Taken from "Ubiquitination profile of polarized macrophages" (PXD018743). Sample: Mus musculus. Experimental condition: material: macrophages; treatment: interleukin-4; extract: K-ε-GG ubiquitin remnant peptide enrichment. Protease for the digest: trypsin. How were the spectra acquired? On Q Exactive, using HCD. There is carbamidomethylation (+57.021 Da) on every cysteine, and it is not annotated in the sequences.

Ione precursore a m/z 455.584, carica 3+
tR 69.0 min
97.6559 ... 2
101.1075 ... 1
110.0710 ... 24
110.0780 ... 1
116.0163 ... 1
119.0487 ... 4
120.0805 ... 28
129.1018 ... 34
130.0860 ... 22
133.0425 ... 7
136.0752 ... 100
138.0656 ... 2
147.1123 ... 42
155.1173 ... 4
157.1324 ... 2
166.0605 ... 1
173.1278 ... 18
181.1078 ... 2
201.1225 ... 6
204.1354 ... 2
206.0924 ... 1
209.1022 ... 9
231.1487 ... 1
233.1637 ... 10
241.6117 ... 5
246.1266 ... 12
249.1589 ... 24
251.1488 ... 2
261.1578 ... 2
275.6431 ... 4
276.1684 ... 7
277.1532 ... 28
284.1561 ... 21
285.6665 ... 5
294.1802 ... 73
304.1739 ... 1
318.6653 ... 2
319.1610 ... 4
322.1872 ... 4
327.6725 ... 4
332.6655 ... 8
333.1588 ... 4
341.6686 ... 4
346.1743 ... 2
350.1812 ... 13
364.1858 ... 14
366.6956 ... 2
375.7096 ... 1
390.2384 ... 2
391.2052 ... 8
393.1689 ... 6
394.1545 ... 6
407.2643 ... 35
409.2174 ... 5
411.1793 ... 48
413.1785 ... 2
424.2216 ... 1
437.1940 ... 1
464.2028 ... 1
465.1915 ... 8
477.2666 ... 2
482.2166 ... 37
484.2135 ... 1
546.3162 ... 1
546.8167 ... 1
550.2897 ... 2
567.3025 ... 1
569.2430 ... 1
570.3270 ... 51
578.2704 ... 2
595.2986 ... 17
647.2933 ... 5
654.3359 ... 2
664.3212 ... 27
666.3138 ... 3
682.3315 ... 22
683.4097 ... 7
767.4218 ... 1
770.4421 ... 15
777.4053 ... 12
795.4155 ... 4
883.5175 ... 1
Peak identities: imm(Y) (136.0752) | y2 (294.1802) | y4 (570.3270) | b3 (411.1793) | y1 (147.1123) | b4 (482.2166) | y3 (407.2643) | y1-H2O (129.1018) | y2-NH3 (277.1532) | imm(F) (120.0805) | b6-H2O (664.3212) | imm(H) (110.0710) | y1-NH3 (130.0860) | b6 (682.3315) | int LS-CO (173.1278) | b5 (595.2986) | y6 (770.4421) | int SLY (364.1858) | a2 (246.1266) | b7-H2O (777.4053) | int LF-CO (233.1637) | int HA (209.1022) | b6-H2O(2+) (332.6655) | a1 (133.0425) | y2-H2O (276.1684) | y5 (683.4097) | b3-H2O (393.1689) | int LS (201.1225) | y4(2+) (285.6665) | b4(2+) (241.6117) | int HALS (409.2174) | int IHA (322.1872) | b6(2+) (341.6686) | b7 (795.4155) | a6 (654.3359) | int IH (251.1488) | int SLY-H2O (346.1743) | y3(2+) (204.1354) | y3-NH3 (390.2384) | int LF (261.1578) | int HA-CO (181.1078) | int LSLY (477.2666) | y9(2+)+i (546.8167) | a7 (767.4218) | y9(2+) (546.3162) | b4-H2O (464.2028) | y7 (883.5175) | a5 (567.3025) | b3(2+) (206.0924) | int YLF (424.2216) | imm(K) (101.1075)
Interpretation: CIHALSLYLFK (confidence 0.99)
Calculated mass: 1363.7322 Da
Bond coverage: 9 of 10
Cleavage: one end was not made by the enzyme
Residues whose order the peaks leave open: C1-I2